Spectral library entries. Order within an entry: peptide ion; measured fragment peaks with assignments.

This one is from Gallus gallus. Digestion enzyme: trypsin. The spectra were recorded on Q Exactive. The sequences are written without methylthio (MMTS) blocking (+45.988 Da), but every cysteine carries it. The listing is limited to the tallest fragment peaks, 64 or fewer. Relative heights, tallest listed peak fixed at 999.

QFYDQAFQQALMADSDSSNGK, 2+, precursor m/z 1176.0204
	101.0715: 372 a1
	110.0716: 613
	114.1467: 164
	120.0812: 421 imm(F)
	129.1027: 403 y1-H2O
	136.0759: 693 imm(Y)
	138.0554: 241
	144.5982: 169
	152.6293: 169
	167.9931: 172
	175.1197: 233
	204.1341: 196 y2
	215.2268: 207
	231.1130: 355
	239.9984: 175
	244.0917: 251 internal-DQ
	248.1387: 336 a2
	276.1331: 301 b2
	292.1340: 297
	293.1088: 196
	310.1526: 435
	315.1317: 231 internal-DQA
	318.1772: 236 y3
	422.1635: 255 b3-NH3
	439.2010: 360 b3
	478.1873: 265
	492.2409: 392 y5
	518.8813: 215
	536.2083: 429 b4-H2O
	554.2327: 334 b4
	665.2537: 329 b5-NH3
	694.3076: 480 y7
	736.2924: 431 b6-NH3
	809.3297: 282 y8
	880.3635: 999 y9
	983.4053: 394
	1011.4167: 555 y10
	1051.4487: 538
	1124.4839: 685 y11
	1195.5193: 769 y12
Certainty: almost certain, 99%

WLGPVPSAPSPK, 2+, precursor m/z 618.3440
	101.0752: 95
	104.0539: 68
	110.0717: 167
	120.0810: 295
	127.0868: 96
	130.0734: 320
	132.0806: 61
	136.0758: 175
	145.0974: 253
	147.1129: 172 y1
	150.0584: 165
	155.0829: 262
	156.0757: 101
	159.0911: 475 imm(W)
	171.1379: 149
	173.0944: 456
	175.1172: 100
	183.1396: 91
	185.1355: 88
	187.1018: 160
	197.1287: 86
	200.1421: 205
	201.1169: 72
	203.1210: 102
	213.1233: 54
	215.1362: 180
	221.0912: 145
	226.1447: 158
	227.1537: 100
	244.1515: 205
	249.1416: 64
	255.1489: 408
	269.0777: 423
	272.1759: 714 a2
	283.1454: 94
	294.1813: 90 internal-PVP
	297.0730: 358
	300.1714: 143 b2
	312.1719: 104
	322.1464: 61
	340.1714: 120
	342.1902: 96 y7++
	357.2029: 61
	380.1107: 328
	398.1217: 189
	410.2414: 71 y4-H2O
	423.1516: 94
	428.2511: 271 y4
	440.2127: 55 internal-PSAPS
	451.1560: 91
	499.2880: 94 y5
	530.2879: 55
	642.3182: 96
	683.3723: 999 y7
	751.3990: 57
	782.4326: 65
	822.4355: 122
	879.4960: 204 y9
	936.5139: 812 y10
	951.4785: 151
	991.5018: 86
	1021.4979: 63
	1038.5415: 52
	1049.6035: 113 y11
Certainty: almost certain, 99%

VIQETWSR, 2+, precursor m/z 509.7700
	101.0724: 212
	104.0534: 42
	110.0717: 133
	116.0685: 13
	119.0498: 32
	120.0811: 77
	129.0978: 169
	130.0831: 96
	136.0759: 512
	143.1091: 68
	147.1088: 159
	155.1185: 19
	159.0910: 142 imm(W)
	169.1088: 55
	171.0896: 22
	173.1155: 16
	175.1176: 213 y1
	183.1244: 21
	185.1621: 617 a2
	187.1417: 800
	195.0769: 13
	201.1230: 50
	207.1122: 32
	209.1041: 19
	213.1482: 132
	215.1373: 111
	221.1025: 14
	230.1136: 22 internal-QE-CO
	233.0933: 43
	242.1500: 46 internal-IQ
	245.1190: 60 y2-NH3
	249.0988: 48
	251.1107: 71
	258.1089: 48 internal-QE
	260.1585: 30
	262.1509: 457 y2
	267.1093: 28
	272.1550: 24
	274.1205: 17
	288.1348: 24 internal-TW
	294.1735: 45
	318.1123: 20
	341.1769: 49
	345.1588: 18
	349.1915: 34
	377.1772: 71
	386.1751: 33
	389.1488: 25
	394.6870: 243 y6-H2O++
	420.2275: 26
	448.2311: 100 y3
	460.2237: 37 y7++
	492.2459: 95
	549.2788: 218 y4
	563.2572: 114
	660.3099: 38 y5-H2O
	678.3168: 298 y5
	692.3007: 111
	789.3504: 224 y6-NH3
	803.4225: 53
	806.3668: 999 y6
	852.4271: 75
	919.4580: 90 y7
Certainty: almost certain, 99%